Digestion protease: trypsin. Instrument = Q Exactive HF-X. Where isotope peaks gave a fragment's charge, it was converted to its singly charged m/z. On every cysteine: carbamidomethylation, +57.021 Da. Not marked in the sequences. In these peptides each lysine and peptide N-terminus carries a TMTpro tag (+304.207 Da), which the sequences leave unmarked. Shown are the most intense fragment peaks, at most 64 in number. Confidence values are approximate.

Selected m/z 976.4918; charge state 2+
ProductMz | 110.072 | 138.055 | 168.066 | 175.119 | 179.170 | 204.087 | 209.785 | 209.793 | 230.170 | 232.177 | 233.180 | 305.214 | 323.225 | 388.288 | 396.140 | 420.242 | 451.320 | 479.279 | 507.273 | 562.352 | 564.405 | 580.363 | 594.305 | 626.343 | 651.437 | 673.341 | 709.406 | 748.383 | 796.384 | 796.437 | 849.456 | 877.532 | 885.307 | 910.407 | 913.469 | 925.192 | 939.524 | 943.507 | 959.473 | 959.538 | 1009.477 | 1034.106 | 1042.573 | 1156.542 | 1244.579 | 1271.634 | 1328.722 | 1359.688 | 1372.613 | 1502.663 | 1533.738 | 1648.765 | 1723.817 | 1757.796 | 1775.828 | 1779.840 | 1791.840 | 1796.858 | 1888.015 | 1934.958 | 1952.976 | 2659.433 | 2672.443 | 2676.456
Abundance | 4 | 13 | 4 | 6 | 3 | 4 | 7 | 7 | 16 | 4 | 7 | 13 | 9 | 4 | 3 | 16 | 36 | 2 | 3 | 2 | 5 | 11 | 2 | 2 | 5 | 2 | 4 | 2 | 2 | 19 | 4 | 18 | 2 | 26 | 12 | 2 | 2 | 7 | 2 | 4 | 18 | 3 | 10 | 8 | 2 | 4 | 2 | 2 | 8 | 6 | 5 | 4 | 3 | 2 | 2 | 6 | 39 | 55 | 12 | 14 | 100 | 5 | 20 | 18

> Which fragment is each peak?
451.320 = y1 +K | 580.363 = y2 +E | 709.406 = y3 +E | 796.437 = y4 +S | 943.507 = y5 +F | 1042.573 = y6 +V | 1271.634 = y8 +ND | 420.242 = b1 +D | 507.273 = b2 +S | 594.305 = b3 +S | 910.407 = b6 +SND | 1009.477 = b7 +V | 1156.542 = b8 +F | 1372.613 = b10 +SE | 562.352 = y2-H2O | 479.279 = a2 | 305.214 = whole tag

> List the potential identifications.
DSSSNDVFSEEK
Estimated confidence: 0.99
Close rivals: none in contention

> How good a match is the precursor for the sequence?
The calculated m/z comes out at 976.4907, for an error of +1.2 ppm.